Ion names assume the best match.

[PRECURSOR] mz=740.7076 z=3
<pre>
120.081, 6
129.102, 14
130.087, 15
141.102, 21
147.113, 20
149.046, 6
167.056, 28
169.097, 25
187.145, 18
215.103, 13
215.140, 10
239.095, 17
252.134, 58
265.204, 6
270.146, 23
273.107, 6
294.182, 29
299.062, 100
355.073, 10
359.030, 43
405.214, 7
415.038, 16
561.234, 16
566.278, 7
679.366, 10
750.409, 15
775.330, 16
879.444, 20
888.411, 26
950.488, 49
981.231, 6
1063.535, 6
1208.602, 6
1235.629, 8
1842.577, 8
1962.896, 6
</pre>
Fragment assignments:
147.113 y1 +K
294.182 y2 +F
566.278 y4 +E(+14.02)E
679.366 y5 +L
750.409 y6 +A
879.444 y7 +E
950.488 y8 +A
561.234 b5
775.330 b7 +VD
888.411 b8 +L
129.102 y1-H2O
130.087 y1-NH3
405.214 y3-H2O
252.134 internal-PAT-H2O
270.146 internal-PAT
120.081 Imm-F
Top hit: M(+15.99)ENGIVDLPATLAEALE(+14.02)EFK (leaning); M(+15.99)ENGIVDLPATLAEALEE(+14.02)FK (doubtful)
Organism: Bacillus subtilis

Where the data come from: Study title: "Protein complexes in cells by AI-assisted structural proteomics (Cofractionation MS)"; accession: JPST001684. Species: Bacillus subtilis subsp. subtilis str. 168. Sample conditions: strain: 168. Protein cleavage by trypsin. Spectra from Q Exactive.